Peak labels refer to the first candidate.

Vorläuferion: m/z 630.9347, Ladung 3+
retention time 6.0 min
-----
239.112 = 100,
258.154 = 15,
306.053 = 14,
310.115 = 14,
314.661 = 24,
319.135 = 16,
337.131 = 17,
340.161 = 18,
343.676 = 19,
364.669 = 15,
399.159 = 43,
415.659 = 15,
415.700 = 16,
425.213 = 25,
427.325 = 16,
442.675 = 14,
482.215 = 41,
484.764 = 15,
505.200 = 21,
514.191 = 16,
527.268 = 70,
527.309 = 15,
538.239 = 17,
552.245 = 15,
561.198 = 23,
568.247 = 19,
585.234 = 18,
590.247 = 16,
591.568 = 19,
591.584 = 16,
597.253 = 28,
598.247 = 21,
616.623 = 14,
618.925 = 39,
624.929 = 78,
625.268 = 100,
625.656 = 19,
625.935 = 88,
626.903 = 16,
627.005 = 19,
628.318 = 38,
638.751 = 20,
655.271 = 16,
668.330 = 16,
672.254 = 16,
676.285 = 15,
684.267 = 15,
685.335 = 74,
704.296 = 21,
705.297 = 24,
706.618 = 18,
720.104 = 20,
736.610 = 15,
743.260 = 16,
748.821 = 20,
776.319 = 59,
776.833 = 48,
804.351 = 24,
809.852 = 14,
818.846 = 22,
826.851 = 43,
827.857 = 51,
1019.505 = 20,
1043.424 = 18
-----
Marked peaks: b2 (239.112), y2-H2O (258.154), y5++ (314.661), b8-H2O++ (319.135), b3 (340.161), y7-H2O++ (415.700), y8++ (482.215), y4 (527.268), y10++ (568.247), y18+++ (597.253), b7 (598.247), prec-H2O+++ (624.929), prec-NH3+++ (625.268), y5 (628.318), y12-NH3++ (638.751), b8 (655.271), y6 (685.335), y14++ (704.296), y16++ (776.319), y17++ (826.851)
Possible sequences:
* THTGSGGGTGDDYGTHNTR (confident)
Error: -3.5 ppm
Backbone bonds with an ion: 11 of 18
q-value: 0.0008
Taxon: Cicer arietinum
Observed mass: 1889.782 Da
Cleavage: one end was not made by the enzyme
Residues the ladder does not order: G4-S5, G10-D11, D12-Y13, H16-R19

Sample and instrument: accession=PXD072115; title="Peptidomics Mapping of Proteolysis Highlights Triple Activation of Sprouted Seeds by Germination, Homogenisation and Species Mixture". Instrument used: timsTOF Pro.